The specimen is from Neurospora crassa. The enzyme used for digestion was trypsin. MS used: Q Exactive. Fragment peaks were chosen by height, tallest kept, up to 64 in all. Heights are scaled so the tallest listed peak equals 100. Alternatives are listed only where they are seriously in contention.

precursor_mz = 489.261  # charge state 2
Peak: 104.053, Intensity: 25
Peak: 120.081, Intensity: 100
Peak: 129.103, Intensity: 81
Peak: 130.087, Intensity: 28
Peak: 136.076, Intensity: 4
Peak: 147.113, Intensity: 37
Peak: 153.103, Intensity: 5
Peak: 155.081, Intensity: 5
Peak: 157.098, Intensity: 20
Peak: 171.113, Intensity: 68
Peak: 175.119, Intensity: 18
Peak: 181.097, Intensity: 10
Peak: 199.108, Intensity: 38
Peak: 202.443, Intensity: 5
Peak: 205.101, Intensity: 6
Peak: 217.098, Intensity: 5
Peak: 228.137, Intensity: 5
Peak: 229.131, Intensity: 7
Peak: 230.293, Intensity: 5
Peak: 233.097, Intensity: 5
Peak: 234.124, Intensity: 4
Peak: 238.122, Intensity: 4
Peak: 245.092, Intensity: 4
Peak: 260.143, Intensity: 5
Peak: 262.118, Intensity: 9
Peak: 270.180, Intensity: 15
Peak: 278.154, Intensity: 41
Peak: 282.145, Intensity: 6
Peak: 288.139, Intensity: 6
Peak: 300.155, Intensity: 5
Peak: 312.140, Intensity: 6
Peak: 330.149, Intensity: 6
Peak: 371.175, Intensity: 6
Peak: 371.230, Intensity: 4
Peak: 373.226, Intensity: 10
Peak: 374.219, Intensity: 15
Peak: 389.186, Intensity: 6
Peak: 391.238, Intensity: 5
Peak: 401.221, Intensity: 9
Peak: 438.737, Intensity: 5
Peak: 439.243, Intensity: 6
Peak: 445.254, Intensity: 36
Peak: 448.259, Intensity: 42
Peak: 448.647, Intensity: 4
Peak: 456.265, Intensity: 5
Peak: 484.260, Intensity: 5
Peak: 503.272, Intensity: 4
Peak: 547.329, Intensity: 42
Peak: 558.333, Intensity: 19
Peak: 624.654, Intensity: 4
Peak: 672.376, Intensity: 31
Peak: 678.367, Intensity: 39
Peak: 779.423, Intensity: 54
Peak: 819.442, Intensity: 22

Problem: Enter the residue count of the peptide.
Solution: The peptide is 9 residues long.

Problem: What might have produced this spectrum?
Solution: TPTMVGLMK - 99%

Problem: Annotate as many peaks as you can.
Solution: y(1) at 147.113, y(2) at 278.154, y(3) at 391.238, y(4) at 448.259, y(5) at 547.329, y(6) at 678.367, y(7) at 779.423, y(8)(2+) at 438.737, b(2) at 199.108, b(3) at 300.155, y(1)-18 at 129.103, y(1)-17 at 130.087, y(2)-18 at 260.143, y(3)-18 at 373.226, b(2)-18 at 181.097, b(3)-18 at 282.145, a(2) at 171.113, int VG at 157.098, int TM-28 at 205.101, int TM at 233.097, int VGL at 270.180, int MVG at 288.139, int PTM-18 at 312.140, int PTM at 330.149, int TMVG at 389.186, int MVGL at 401.221, imm. M at 104.053

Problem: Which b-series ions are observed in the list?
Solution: b2 and b3.